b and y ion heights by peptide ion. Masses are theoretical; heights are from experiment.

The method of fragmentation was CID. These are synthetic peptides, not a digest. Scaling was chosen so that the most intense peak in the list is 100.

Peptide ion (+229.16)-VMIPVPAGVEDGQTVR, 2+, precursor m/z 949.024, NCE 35
329.239 <19%> [b1]
460.279 <51%> [b2]
560.315 <35%> [y5]
564.786 <2%> [y11++]
573.363 <51%> [b3]
670.416 <5%> [b4]
675.342 <6%> [y6]
769.484 <21%> [b5]
804.385 <2%> [y7]
960.474 <3%> [y9]
1031.512 <1%> [y10]
1093.664 <2%> [b9]
1128.564 <32%> [y11]
1222.707 <3%> [b10]
1227.633 <3%> [y12]
1324.686 <100%> [y13]
1337.734 <16%> [b11]
1437.770 <8%> [y14]
1568.810 <12%> [y15]
1722.930 <1%> [b15]

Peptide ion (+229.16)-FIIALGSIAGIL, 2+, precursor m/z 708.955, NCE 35
245.186 <40%> [y2]
373.245 <20%> [y4]
377.239 <40%> [b1]
490.323 <60%> [b2]
573.361 <60%> [y6]
603.407 <60%> [b3]
630.382 <80%> [y7]
674.444 <40%> [b4]
787.528 <60%> [b5]
814.503 <20%> [y9]
1044.666 <40%> [b8]
1115.703 <40%> [b9]
1172.724 <100%> [b10]

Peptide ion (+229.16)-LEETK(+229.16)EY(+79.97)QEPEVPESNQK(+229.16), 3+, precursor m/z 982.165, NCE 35
343.254 <3%> [b1]
376.276 <4%> [y1]
466.256 <4%> [y6++]
472.297 <5%> [b2]
504.334 <2%> [y2]
515.790 <2%> [y7++]
530.326 <5%> [b5++]
580.311 <1%> [y8++]
594.847 <6%> [b6++]
601.339 <7%> [b3]
618.377 <4%> [y3]
628.838 <5%> [y9++]
702.387 <3%> [b4]
705.409 <12%> [y4]
716.362 <8%> [b7++]
757.388 <2%> [y11++]
780.392 <19%> [b8++]
834.452 <4%> [y5]
844.913 <64%> [b9++]
878.903 <2%> [y12++]
893.439 <6%> [b10++]
931.505 <100%> [y6]
943.425 <28%> [y13++]
957.961 <49%> [b11++]
1007.495 <68%> [b12++]
1030.573 <14%> [y7]
1056.021 <2%> [b13++]
1059.645 <2%> [b5]
1120.542 <7%> [b14++]
1122.053 <3%> [y14++]
1159.616 <2%> [y8]
1164.058 <3%> [b15++]
1172.577 <4%> [y15++]
1188.688 <3%> [b6]
1221.080 <2%> [b16++]
1237.099 <2%> [y16++]
1256.668 <41%> [y9]
1285.109 <3%> [b17++]
1301.620 <2%> [y17++]
1385.711 <8%> [y10]
1431.717 <2%> [b7]
1513.770 <1%> [y11]
1559.776 <1%> [b8]
1688.818 <6%> [b9]
1756.799 <2%> [y12]

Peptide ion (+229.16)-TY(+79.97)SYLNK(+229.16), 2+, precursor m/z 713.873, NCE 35
331.218 <18%> [b1]
376.276 <100%> [y1]
383.737 <2%> [y4++]
490.319 <91%> [y2]
548.768 <3%> [y6++]
574.248 <30%> [b2]
603.403 <66%> [y3]
661.280 <27%> [b3]
766.466 <37%> [y4]
824.343 <42%> [b4]
853.498 <50%> [y5]
937.427 <75%> [b5]
1051.470 <94%> [b6]
1096.528 <31%> [y6]

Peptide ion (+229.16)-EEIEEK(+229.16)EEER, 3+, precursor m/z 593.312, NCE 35
175.119 <5%> [y1]
304.162 <26%> [y2]
359.213 <5%> [b1]
433.204 <7%> [y3]
460.256 <14%> [y5++]
488.255 <13%> [b2]
524.777 <15%> [y6++]
562.247 <19%> [y4]
601.339 <5%> [b3]
608.845 <9%> [b6++]
645.841 <13%> [y8++]
673.366 <39%> [b7++]
710.362 <7%> [y9++]
730.382 <10%> [b4]
737.888 <100%> [b8++]
802.409 <38%> [b9++]
859.425 <8%> [b5]

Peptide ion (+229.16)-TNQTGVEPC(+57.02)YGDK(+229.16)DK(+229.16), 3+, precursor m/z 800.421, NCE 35
331.218 <4%> [b1]
376.276 <37%> [y1]
424.784 <46%> [y3++]
445.261 <4%> [b2]
482.297 <2%> [y4++]
491.303 <5%> [y2]
510.808 <6%> [y5++]
573.319 <8%> [b3]
592.340 <8%> [y6++]
672.355 <3%> [y7++]
674.367 <9%> [b4]
720.881 <100%> [y8++]
731.389 <11%> [b5]
785.403 <11%> [y9++]
830.457 <17%> [b6]
834.937 <3%> [y10++]
848.561 <9%> [y3]
863.448 <14%> [y11++]
913.972 <13%> [y12++]
954.980 <6%> [b13++]
959.500 <54%> [b7]
963.588 <4%> [y4]
978.001 <1%> [y13++]
1012.493 <73%> [b14++]
1020.609 <9%> [y5]
1035.022 <10%> [y14++]
1183.672 <4%> [y6]
1216.583 <2%> [b9]
1379.646 <2%> [b10]
1440.756 <9%> [y8]
1551.695 <13%> [b12]
1569.798 <2%> [y9]

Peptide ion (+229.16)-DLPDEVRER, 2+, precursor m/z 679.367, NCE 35
304.162 <1%> [y2]
344.690 <2%> [y5++]
345.197 <10%> [b1]
402.204 <2%> [y6++]
450.730 <1%> [y7++]
458.281 <4%> [b2]
460.263 <1%> [y3]
507.272 <15%> [y8++]
527.790 <2%> [b7++]
559.331 <5%> [y4]
592.311 <6%> [b8++]
670.361 <100%> [b4]
688.374 <5%> [y5]
799.404 <4%> [b5]
803.401 <1%> [y6]
898.472 <1%> [b6]
900.453 <3%> [y7]
1013.537 <10%> [y8]
1054.573 <1%> [b7]
1183.616 <7%> [b8]

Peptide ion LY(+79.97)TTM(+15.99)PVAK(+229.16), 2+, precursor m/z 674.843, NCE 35
357.121 <6%> [b2]
376.276 <20%> [y1]
446.262 <1%> [y6++]
447.313 <15%> [y2]
458.169 <5%> [b3]
546.381 <3%> [y3]
559.216 <4%> [b4]
618.301 <6%> [y8++]
643.434 <100%> [y4]
706.252 <18%> [b5]
790.469 <5%> [y5]
891.517 <2%> [y6]
902.373 <2%> [b7]
973.410 <4%> [b8]
992.565 <2%> [y7]

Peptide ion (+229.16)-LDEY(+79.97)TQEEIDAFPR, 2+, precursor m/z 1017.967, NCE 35
343.254 <12%> [b1]
419.240 <7%> [y3]
424.219 <1%> [y7++]
458.281 <43%> [b2]
488.740 <2%> [y8++]
490.277 <100%> [y4]
552.770 <1%> [y9++]
587.324 <16%> [b3]
603.293 <6%> [y10++]
605.304 <9%> [y5]
718.388 <18%> [y6]
789.330 <6%> [y12++]
830.353 <14%> [b4]
846.843 <8%> [y13++]
847.431 <26%> [y7]
931.401 <30%> [b5]
976.473 <31%> [y8]
1059.460 <11%> [b6]
1104.532 <30%> [y9]
1188.502 <19%> [b7]
1205.580 <10%> [y10]
1317.545 <21%> [b8]
1430.629 <18%> [b9]
1448.609 <19%> [y11]
1545.656 <72%> [b10]
1577.652 <11%> [y12]
1616.693 <12%> [b11]
1692.679 <13%> [y13]
1763.761 <15%> [b12]
1860.814 <5%> [b13]

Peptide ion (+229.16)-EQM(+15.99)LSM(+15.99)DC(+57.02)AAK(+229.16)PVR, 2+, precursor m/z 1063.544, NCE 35
359.213 <2%> [b1]
371.240 <2%> [y3]
487.271 <2%> [b2]
728.498 <2%> [y4]
746.894 <2%> [y11++]
799.535 <2%> [y5]
820.412 <2%> [y12++]
834.423 <2%> [b5]
870.572 <4%> [y6]
878.428 <2%> [b11++]
884.441 <5%> [y13++]
976.488 <2%> [b13++]
981.458 <2%> [b6]
1030.603 <100%> [y7]
1096.485 <19%> [b7]
1145.630 <2%> [y8]
1256.516 <1%> [b8]
1327.553 <1%> [b9]
1379.697 <4%> [y10]
1492.781 <2%> [y11]
1755.848 <5%> [b11]
1951.969 <1%> [b13]

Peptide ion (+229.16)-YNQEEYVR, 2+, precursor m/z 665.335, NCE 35
274.187 <3%> [y2]
283.650 <1%> [y4++]
393.234 <13%> [b1]
437.251 <42%> [y3]
469.222 <3%> [y7++]
507.276 <11%> [b2]
566.293 <47%> [y4]
635.335 <34%> [b3]
695.336 <10%> [y5]
764.378 <69%> [b4]
823.394 <7%> [y6]
893.420 <100%> [b5]
937.437 <39%> [y7]
1056.484 <55%> [b6]
1155.552 <48%> [b7]

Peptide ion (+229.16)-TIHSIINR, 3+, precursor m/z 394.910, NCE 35
175.119 <6%> [y1]
201.627 <10%> [y3++]
289.162 <8%> [y2]
291.184 <100%> [b3++]
301.685 <4%> [y5++]
331.218 <4%> [b1]
334.700 <87%> [b4++]
370.214 <13%> [y6++]
402.246 <59%> [y3]
426.756 <4%> [y7++]
444.302 <94%> [b2]
447.784 <6%> [b6++]
504.806 <9%> [b7++]
515.330 <43%> [y4]
581.361 <16%> [b3]
602.362 <100%> [y5]
668.393 <2%> [b4]

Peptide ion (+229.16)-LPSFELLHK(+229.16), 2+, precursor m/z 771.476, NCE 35
343.254 <35%> [b1]
376.276 <26%> [y1]
513.335 <26%> [y2]
527.339 <3%> [b3]
600.353 <29%> [y8++]
626.419 <12%> [y3]
674.407 <3%> [b4]
739.503 <25%> [y4]
803.450 <12%> [b5]
868.545 <4%> [y5]
916.534 <9%> [b6]
1015.614 <4%> [y6]
1029.618 <20%> [b7]
1102.646 <2%> [y7]
1166.677 <13%> [b8]
1199.699 <100%> [y8]

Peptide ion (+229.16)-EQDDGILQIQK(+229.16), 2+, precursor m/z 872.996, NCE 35
359.213 <10%> [b1]
376.276 <42%> [y1]
429.784 <2%> [y5++]
486.326 <8%> [y6++]
487.271 <16%> [b2]
504.334 <16%> [y2]
514.837 <3%> [y7++]
572.350 <11%> [y8++]
602.298 <54%> [b3]
617.418 <22%> [y3]
629.864 <10%> [y9++]
693.893 <3%> [y10++]
717.325 <95%> [b4]
745.477 <16%> [y4]
774.347 <13%> [b5]
858.561 <26%> [y5]
887.431 <13%> [b6]
971.645 <6%> [y6]
1000.515 <27%> [b7]
1028.667 <100%> [y7]
1128.573 <25%> [b8]
1143.693 <54%> [y8]
1241.657 <24%> [b9]
1258.720 <9%> [y9]
1369.716 <24%> [b10]
1386.779 <14%> [y10]